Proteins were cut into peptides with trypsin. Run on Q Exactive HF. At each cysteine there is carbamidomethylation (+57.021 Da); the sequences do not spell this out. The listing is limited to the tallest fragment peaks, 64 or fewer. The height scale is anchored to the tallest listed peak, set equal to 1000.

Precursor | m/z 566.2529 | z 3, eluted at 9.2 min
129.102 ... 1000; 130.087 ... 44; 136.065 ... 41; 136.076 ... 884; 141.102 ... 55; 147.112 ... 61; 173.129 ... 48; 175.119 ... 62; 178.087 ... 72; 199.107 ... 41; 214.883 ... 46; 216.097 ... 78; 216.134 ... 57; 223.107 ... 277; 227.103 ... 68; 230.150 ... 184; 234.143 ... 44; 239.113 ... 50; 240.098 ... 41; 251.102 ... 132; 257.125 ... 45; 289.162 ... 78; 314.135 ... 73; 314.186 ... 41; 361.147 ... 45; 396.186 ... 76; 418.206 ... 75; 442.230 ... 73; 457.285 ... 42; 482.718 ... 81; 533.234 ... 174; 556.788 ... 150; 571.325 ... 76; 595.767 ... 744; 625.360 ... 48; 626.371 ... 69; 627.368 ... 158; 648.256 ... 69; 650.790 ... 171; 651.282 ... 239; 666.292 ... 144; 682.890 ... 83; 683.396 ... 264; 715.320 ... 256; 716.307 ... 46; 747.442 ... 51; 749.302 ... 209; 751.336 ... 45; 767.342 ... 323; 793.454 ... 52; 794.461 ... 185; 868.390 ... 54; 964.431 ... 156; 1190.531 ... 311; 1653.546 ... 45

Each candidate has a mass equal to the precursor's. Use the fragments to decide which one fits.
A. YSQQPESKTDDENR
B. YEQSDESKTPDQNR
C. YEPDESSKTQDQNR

A, which is YSQQPESKTDDENR.

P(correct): 99%
Assigned peaks: 136.076 is Y immonium, 175.119 is y1, 199.107 is int(PE-CO), 216.097 is int(SQ), 216.134 is int(SK), 223.107 is a2, 227.103 is int(PE), 230.150 is int(KT), 251.102 is b2, 257.125 is int(QQ), 289.162 is y2, 314.135 is int(PES), 361.147 is b3-H2O, 418.206 is y3, 442.230 is int(PESK), 482.718 is y8^2+, 533.234 is y4, 595.767 is y10^2+, 648.256 is y5, 650.790 is y11-H2O^2+, 651.282 is y11-NH3^2+, 715.320 is y12-NH3^2+, 749.302 is y6, 767.342 is y13^2+, 964.431 is y8, 1190.531 is y10